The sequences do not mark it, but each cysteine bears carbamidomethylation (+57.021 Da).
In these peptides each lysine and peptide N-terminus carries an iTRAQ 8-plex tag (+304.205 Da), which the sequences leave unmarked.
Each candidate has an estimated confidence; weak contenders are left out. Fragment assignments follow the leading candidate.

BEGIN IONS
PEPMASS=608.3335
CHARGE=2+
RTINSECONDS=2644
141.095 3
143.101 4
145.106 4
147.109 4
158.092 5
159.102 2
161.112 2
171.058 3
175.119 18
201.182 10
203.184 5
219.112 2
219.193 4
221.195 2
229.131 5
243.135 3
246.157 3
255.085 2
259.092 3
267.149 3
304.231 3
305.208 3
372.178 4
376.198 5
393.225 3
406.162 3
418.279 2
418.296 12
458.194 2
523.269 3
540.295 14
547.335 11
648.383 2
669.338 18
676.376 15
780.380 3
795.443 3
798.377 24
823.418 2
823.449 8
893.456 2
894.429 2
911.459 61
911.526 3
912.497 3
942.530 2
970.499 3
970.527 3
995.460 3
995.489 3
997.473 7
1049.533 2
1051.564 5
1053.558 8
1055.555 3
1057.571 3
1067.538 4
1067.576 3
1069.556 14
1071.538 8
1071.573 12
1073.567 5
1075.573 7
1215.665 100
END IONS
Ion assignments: y1 +R (175.12) | y2 +A (246.16) | y3 +F (393.23) | y4 +F (540.30) | y5 +E (669.34) | y6 +E (798.38) | b1 +L (418.30) | b2 +E (547.34) | b3 +E (676.38) | b4 +F (823.45) | b5 +F (970.53) | y1-NH3 (158.09) | y2-NH3 (229.13) | y3-NH3 (376.20) | y4-NH3 (523.27) | y6-H2O (780.38) | a3 (648.38) | p (1215.67) | int(EEF) (406.16)
Top hit: LEEFFAR [99%]
PTMs: only the fixed ones
Chemical formula: C50[13C]7H86N13[15N]O15
Explained intensity: 51%
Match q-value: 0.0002
Source protein: Glucose-6-phosphate 1-dehydrogenase X (G6pdx, Q00612)
Taxon: Mus musculus
Neutral mass: 1214.652 Da
Stretches of unproven order: none

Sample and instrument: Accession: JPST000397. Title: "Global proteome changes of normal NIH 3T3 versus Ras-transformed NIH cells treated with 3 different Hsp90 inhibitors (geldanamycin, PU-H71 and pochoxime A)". The sample analysed here came from Mus musculus. Recorded for this sample: material: cultured fibroblast cells; time: 24 h treatment; medium: DMEM with 10% fetal bovine serum; mixed in run: normal NIH-3T3 and Ras-transformed NIH-3T3 cells treated with vehicle (DMSO), geldanamycin, PU-H71 or pochoxime A. Proteins were cut into peptides with trypsin. Measured on TripleTOF 5600.